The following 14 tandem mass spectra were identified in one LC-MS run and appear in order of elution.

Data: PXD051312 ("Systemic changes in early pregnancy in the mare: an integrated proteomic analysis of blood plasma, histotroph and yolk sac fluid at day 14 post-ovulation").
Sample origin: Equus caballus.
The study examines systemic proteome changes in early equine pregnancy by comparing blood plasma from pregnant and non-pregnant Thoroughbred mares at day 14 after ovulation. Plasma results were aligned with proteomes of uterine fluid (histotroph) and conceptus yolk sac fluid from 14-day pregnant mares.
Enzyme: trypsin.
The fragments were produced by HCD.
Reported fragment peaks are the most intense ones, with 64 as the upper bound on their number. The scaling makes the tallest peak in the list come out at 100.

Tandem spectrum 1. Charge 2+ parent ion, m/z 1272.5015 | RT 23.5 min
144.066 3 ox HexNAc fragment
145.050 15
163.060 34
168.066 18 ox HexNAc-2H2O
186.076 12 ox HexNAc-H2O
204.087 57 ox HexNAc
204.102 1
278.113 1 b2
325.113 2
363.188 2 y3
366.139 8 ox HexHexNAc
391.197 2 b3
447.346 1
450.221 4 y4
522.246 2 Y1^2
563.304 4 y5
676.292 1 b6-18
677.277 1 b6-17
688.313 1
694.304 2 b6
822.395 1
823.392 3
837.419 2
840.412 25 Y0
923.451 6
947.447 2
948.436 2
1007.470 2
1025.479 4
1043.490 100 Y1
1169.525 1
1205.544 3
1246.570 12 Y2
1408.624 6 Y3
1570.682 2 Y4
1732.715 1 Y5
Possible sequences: {"YN[Glycan:HexNAc2Hex8]LSSEK as its M+1 isotope": "probable"}
Taxon: Equus caballus
Residues the ladder does not order: Y1-N2, S5-E6

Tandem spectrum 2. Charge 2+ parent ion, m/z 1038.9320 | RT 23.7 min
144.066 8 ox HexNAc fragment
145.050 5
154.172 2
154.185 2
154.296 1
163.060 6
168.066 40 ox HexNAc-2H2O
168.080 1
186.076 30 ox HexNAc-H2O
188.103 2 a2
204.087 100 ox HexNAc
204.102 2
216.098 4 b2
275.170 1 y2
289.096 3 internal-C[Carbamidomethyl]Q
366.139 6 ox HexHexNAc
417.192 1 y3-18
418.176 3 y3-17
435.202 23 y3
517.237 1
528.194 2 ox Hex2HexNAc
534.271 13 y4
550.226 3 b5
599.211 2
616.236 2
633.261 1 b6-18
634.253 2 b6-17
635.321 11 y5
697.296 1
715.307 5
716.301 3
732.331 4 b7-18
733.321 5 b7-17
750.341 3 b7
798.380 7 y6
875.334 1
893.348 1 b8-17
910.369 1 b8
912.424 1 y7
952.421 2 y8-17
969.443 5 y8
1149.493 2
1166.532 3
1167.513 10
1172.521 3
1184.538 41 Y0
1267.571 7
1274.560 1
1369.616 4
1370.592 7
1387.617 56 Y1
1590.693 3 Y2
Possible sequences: {"NTGN[Glycan:HexNAc2Hex3]YTVC[Carbamidomethyl]QK": "probable"}
Precursor error: +1.5 ppm
Taxon: Equus caballus
Residues the ladder does not order: N1-T2, Q9-K10

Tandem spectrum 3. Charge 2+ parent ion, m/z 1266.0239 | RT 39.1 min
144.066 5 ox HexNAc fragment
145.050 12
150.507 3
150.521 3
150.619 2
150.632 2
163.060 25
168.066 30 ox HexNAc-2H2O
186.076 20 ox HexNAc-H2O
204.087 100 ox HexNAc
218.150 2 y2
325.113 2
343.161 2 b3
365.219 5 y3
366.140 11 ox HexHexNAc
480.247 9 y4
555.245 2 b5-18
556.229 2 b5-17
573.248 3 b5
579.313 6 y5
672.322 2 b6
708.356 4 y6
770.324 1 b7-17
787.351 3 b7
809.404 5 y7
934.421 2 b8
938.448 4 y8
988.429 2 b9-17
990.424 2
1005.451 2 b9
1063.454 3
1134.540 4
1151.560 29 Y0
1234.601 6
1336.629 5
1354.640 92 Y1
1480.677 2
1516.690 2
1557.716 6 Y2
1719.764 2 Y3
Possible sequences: {"VN[Glycan:HexNAc2Hex6]ETEVDFAK as its M+1 isotope": "probable"}
Taxon: Equus caballus
Residues the ladder does not order: V1-N2

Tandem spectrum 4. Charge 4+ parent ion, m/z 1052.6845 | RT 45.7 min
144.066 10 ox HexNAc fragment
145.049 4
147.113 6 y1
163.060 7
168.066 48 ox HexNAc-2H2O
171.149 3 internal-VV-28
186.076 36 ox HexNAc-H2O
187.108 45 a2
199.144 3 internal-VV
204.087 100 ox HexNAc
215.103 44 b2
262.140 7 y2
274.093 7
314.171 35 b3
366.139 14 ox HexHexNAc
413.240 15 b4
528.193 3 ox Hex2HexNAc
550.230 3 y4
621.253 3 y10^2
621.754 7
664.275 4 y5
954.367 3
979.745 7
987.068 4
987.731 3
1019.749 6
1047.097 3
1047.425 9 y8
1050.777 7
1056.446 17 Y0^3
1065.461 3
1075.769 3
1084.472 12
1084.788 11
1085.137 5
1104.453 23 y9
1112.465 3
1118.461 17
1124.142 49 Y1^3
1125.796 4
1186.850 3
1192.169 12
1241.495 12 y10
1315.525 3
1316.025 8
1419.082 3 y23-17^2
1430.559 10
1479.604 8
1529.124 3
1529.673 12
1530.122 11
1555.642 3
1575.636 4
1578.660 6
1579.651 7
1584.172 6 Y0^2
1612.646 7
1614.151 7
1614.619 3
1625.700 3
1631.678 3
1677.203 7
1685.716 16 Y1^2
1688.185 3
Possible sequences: {"DVVVVNDRWGQNC[Carbamidomethyl]SC[Carbamidomethyl]HHGGYYNC[Carbamidomethyl]QDK plus an N-glycan near 1038 Da; its composition is open, taking the precursor as the M+2 isotope peak": "probable"}

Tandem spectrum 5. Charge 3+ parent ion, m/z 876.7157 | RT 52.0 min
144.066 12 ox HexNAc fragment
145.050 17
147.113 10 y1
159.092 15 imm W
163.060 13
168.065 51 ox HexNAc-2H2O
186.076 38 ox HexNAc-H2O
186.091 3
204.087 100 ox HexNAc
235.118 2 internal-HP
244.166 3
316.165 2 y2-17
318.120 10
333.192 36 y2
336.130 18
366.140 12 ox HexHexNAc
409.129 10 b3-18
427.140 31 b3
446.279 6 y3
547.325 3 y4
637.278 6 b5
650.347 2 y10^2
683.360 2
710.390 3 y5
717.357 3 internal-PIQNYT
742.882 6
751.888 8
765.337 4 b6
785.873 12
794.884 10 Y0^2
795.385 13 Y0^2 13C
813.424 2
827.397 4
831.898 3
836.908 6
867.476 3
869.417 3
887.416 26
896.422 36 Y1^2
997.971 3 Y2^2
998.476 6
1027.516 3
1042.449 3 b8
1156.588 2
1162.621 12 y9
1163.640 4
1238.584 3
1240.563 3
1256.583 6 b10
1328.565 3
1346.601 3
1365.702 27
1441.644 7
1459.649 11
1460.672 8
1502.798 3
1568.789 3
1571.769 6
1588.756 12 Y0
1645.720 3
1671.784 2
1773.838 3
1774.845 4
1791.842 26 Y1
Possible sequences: {"EC[Carbamidomethyl]HPIQNYTIWK with an N-glycan of about 1038 Da, composition not settled, taking the precursor as the M+1 isotope peak": "probable"}

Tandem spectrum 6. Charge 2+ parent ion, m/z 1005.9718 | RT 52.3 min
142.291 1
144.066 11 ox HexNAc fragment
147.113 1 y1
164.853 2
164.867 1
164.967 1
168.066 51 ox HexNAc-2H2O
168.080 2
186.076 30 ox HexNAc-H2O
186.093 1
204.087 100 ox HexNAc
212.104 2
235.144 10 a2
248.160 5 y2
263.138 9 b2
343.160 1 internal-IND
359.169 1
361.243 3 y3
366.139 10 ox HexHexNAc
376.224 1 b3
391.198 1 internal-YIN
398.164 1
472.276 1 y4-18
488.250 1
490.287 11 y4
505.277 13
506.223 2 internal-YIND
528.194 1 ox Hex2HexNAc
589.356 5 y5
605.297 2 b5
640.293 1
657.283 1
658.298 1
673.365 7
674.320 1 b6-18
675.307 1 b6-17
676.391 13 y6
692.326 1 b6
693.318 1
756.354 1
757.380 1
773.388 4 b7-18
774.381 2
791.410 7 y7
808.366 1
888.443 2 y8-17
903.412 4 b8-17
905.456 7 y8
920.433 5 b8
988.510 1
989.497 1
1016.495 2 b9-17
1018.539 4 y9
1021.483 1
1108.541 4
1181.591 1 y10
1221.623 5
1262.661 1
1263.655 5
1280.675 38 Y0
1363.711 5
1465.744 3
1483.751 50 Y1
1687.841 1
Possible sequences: {"VYIN[Glycan:HexNAc2Hex2]DSVELTK": "probable"}
Precursor error: -0.7 ppm
Taxon: Equus caballus
Residues the ladder does not order: none

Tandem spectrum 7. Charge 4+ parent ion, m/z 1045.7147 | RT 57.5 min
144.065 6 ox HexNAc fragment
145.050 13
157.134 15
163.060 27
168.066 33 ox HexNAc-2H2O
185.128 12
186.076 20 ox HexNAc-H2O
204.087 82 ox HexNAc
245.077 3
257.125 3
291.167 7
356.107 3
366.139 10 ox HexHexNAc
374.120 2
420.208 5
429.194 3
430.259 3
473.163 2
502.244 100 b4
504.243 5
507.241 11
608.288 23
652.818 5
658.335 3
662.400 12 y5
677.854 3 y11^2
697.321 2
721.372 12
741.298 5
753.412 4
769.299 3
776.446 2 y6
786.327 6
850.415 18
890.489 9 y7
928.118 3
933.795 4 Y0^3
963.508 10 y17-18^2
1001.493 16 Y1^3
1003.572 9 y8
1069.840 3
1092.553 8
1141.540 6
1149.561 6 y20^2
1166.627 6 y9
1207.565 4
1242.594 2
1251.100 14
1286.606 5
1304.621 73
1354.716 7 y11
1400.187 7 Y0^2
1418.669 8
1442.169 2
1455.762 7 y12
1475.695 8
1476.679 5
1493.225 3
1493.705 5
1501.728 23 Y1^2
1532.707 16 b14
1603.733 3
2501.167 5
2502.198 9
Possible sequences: {"VRMDPPC[Carbamidomethyl]TN[Glycan:HexNAc2Hex6]TTATSTYLNNPYVRK as its M+2 isotope": "probable"}
Residues the ladder does not order: V1-D4, P5-A12, P20-K24

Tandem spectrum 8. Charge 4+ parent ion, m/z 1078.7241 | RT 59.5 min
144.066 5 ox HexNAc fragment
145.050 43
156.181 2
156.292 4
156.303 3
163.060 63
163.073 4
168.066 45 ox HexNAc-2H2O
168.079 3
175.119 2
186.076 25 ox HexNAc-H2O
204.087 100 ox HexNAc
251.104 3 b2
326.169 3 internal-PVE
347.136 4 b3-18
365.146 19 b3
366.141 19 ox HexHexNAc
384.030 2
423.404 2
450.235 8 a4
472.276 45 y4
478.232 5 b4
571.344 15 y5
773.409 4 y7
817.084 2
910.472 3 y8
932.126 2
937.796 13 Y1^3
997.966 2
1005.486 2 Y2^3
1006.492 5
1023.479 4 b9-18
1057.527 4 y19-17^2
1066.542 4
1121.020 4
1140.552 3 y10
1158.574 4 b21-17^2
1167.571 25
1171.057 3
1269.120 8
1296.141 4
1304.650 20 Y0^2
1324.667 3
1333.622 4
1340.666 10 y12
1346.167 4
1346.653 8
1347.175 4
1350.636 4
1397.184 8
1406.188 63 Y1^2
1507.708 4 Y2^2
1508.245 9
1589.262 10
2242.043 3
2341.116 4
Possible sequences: {"YSNLPLESHN[Glycan:HexNAc2Hex8]ISLTEHSDVPVEK as its M+1 isotope": "probable"}
Taxon: Equus caballus
Residues the ladder does not order: Y1-S2, P5-I11, S12-L13, T14-E15, S17-D18, P20-K23

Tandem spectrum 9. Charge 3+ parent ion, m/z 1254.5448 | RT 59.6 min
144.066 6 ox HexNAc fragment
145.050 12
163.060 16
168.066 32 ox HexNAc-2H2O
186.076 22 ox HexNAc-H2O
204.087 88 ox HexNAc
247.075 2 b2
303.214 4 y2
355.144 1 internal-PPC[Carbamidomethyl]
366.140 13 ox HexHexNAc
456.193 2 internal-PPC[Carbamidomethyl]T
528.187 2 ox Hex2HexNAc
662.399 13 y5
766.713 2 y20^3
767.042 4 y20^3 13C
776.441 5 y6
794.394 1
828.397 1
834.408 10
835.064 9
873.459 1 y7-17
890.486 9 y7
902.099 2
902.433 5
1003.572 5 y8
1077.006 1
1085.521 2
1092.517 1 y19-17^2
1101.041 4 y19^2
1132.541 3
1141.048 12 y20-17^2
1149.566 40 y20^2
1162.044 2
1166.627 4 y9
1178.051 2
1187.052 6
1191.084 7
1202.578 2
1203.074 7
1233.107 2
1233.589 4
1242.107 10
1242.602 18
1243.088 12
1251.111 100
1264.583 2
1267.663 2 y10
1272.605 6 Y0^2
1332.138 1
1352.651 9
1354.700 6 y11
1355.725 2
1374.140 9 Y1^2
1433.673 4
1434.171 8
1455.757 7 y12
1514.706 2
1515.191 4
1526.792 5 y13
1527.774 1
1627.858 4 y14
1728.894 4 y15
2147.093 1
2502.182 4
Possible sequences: {"MDPPC[Carbamidomethyl]TN[Glycan:HexNAc2Hex5]TTATSTYLNNPYVRK as its M+1 isotope": "probable"}
Residues the ladder does not order: M1-D2, P4-N7, P18-V20, R21-K22

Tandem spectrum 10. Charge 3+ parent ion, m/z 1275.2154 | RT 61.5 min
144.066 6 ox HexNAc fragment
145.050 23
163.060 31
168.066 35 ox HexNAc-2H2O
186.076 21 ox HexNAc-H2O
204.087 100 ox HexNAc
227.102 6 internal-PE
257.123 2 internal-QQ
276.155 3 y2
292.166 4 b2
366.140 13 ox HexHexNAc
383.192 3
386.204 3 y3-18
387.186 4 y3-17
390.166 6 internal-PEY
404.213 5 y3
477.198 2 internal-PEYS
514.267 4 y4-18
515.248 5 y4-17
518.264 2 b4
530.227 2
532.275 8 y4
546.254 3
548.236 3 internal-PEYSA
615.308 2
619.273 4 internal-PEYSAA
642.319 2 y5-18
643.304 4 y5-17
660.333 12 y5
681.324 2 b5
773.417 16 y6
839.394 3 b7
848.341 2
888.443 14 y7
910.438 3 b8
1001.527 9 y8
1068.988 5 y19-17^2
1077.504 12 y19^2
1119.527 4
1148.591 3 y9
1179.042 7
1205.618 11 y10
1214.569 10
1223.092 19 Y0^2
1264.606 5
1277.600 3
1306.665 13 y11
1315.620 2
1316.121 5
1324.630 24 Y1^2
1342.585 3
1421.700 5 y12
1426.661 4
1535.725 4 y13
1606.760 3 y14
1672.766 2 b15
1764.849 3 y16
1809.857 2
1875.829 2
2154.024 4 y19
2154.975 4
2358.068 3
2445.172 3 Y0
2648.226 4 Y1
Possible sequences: {"YKPEYSAAN[Glycan:HexNAc2Hex6]DTGFLDIQQQEK": "probable"}
Precursor error: -0.2 ppm
Taxon: Equus caballus
Residues the ladder does not order: Y1-K2, P3-E4, S6-A7, E20-K21

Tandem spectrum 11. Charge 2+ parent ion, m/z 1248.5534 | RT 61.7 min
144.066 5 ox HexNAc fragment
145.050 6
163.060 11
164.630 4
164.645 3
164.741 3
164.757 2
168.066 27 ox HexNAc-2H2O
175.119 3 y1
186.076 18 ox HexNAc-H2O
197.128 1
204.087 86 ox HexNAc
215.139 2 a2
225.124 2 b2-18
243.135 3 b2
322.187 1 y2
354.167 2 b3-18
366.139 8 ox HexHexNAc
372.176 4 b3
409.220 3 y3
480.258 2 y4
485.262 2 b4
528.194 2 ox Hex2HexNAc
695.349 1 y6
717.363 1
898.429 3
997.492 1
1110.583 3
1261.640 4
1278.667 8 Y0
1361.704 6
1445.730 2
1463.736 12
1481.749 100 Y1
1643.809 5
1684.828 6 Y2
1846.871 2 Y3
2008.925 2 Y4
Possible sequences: {"ELELVTN[Glycan:HexNAc2Hex5]ASFR as its M+1 isotope": "probable"}
Taxon: Equus caballus
Residues the ladder does not order: E1-L2, T6-N7

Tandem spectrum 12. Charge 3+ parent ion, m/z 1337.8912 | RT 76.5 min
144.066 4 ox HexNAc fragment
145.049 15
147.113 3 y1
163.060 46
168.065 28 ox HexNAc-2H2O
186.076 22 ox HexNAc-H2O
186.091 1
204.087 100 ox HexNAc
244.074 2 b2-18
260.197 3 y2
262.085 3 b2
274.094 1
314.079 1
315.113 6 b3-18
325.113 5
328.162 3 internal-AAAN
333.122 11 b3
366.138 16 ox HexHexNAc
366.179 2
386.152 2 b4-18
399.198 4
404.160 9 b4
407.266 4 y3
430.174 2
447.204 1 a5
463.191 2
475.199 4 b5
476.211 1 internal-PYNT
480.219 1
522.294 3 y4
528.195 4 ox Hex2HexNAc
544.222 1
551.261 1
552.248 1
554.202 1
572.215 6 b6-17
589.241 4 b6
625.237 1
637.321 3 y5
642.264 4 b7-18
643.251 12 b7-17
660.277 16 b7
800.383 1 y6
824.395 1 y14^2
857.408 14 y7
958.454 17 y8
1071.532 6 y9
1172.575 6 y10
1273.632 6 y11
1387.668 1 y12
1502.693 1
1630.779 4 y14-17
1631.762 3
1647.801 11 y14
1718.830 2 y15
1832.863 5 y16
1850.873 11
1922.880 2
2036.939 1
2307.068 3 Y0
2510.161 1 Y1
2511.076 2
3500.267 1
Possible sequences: {"C[Carbamidomethyl]TAAANAPYN[Glycan:HexNAc2Hex8]TTLTGYDDFIK as its M+2 isotope": "probable"}
Taxon: Equus caballus
Residues the ladder does not order: C1-T2, P8-Y9

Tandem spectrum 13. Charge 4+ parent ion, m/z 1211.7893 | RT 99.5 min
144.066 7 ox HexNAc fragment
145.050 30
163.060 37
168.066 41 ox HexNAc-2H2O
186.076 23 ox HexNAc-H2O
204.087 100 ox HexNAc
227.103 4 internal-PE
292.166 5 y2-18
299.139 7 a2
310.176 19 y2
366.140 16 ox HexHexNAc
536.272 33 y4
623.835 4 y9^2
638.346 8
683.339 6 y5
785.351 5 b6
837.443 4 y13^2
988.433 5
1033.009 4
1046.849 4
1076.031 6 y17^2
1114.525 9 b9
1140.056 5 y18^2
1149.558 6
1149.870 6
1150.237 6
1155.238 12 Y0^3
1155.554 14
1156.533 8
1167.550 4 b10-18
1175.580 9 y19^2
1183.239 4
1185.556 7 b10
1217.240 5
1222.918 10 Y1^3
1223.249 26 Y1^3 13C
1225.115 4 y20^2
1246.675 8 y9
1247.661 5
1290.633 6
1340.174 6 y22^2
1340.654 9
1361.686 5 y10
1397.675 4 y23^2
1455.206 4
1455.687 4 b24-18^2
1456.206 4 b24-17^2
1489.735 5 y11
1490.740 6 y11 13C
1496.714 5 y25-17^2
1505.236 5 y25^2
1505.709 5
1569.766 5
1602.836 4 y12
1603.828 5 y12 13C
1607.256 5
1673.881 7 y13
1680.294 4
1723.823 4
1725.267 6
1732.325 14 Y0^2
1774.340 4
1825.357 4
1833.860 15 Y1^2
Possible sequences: {"YYKTN[Glycan:HexNAc2Hex6]DTEVAQSNFEALQDFFRLFPEYK as its M+2 isotope": "probable"}
Residues the ladder does not order: Y1-K3, T4-N5, T7-E8, S12-E15, F20-L23, P25-E26, Y27-K28

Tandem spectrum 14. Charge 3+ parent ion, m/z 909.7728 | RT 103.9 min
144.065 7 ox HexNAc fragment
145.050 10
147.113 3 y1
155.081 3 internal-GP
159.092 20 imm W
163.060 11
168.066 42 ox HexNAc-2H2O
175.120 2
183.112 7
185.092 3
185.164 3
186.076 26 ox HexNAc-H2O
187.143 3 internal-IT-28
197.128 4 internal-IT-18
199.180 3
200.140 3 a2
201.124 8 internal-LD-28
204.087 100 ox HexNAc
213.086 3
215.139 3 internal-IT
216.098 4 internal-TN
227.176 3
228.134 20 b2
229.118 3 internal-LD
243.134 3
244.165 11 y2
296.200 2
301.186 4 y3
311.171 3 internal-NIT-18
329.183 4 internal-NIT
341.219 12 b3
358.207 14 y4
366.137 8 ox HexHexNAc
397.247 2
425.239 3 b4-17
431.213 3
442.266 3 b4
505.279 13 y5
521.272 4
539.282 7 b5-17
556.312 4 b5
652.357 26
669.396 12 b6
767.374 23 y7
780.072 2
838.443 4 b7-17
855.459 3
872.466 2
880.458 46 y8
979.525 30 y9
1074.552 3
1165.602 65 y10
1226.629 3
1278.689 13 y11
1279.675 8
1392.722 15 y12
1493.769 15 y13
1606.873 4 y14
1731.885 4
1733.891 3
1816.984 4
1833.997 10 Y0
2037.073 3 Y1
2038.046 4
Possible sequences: {"LN[Glycan:HexNAc2Hex3]ITNIWVLDFFGGPK as its M+1 isotope": "probable"}
Taxon: Equus caballus
Residues the ladder does not order: L1-N2, D10-F11